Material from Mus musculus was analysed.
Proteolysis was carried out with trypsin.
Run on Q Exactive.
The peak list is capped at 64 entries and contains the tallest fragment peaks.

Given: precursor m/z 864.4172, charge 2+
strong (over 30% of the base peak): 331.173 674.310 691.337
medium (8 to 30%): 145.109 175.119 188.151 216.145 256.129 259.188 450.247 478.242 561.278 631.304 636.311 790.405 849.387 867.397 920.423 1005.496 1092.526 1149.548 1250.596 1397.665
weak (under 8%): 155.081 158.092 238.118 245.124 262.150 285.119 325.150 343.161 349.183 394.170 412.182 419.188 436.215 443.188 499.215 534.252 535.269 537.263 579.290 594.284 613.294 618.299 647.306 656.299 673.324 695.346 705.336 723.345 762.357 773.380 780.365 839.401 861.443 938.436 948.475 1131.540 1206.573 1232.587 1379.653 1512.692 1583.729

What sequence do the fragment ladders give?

The precursor is at m/z 864.4172, its charge is 2+, and its neutral mass is 1726.820 Da.

y ions, from the C-terminus, starting at water plus a proton (19.018):
y1 175.119: +156.101 = R
y2 262.150: +87.031 = S
y3 349.183: +87.033 = S
y4 436.215: +87.032 = S
y5 537.263: +101.048 = T
y6 594.284: +57.021 = G
y7 691.337: +97.053 = P
y8 790.405: +99.068 = V
y9 861.443: +71.038 = A
y10 948.475: +87.032 = S
y11 1005.496: +57.021 = G
y12 1092.526: +87.030 = S
y13 1149.548: +57.022 = G
y14 1250.596: +101.048 = T
y15 1397.665: +147.069 = F
y16 1512.692: +115.027 = D
Whole peptide (MH+) minus the last y ion: 215.14 = A with the terminal +144.10

The b ions, taken from the N-terminus, build up from a proton (1.007):
b1 216.145: +215.138 = A with the terminal +144.10
b2 331.173: +115.028 = D
b3 478.242: +147.069 = F
b4 579.290: +101.048 = T
b5 636.311: +57.021 = G
b6 723.345: +87.034 = S
b7 780.365: +57.020 = G
b8 867.397: +87.032 = S
b9 938.436: +71.039 = A
b 1379.653: +441.217 = a gap of unknown composition
Remainder from the last b ion to MH+ minus water: 330.16 = a gap of unknown composition

The matched peptide is [+144.1021]-ADFTGSGSAVPGTSSSR, calculated mass 1726.824 Da.

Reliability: high
Peaks accounted for: 175.119 = y1, 262.150 = y2, 349.183 = y3, 436.215 = y4, 537.263 = y5, 594.284 = y6, 691.337 = y7, 790.405 = y8, 861.443 = y9, 948.475 = y10, 1005.496 = y11, 1092.526 = y12, 1149.548 = y13, 1250.596 = y14, 1397.665 = y15, 1512.692 = y16, 216.145 = b1, 331.173 = b2, 478.242 = b3, 579.290 = b4, 636.311 = b5, 723.345 = b6, 780.365 = b7, 867.397 = b8, 938.436 = b9, 1379.653 = b14, 158.092 = y1-NH3, 245.124 = y2-NH3, 419.188 = y4-NH3, 673.324 = y7-H2O, 674.310 = y7-NH3, 773.380 = y8-NH3, 1131.540 = y13-H2O, 1232.587 = y14-H2O, 561.278 = b4-H2O, 618.299 = b5-H2O, 705.336 = b6-H2O, 762.357 = b7-H2O, 849.387 = b8-H2O, 920.423 = b9-H2O, 188.151 = a1, 450.247 = a3, 695.346 = a6, 839.401 = a8, 155.081 = int. PG, 238.118 = int. PGT-H2O, 256.129 = int. PGT, 343.161 = int. PGTS, 145.109 = cleaved tag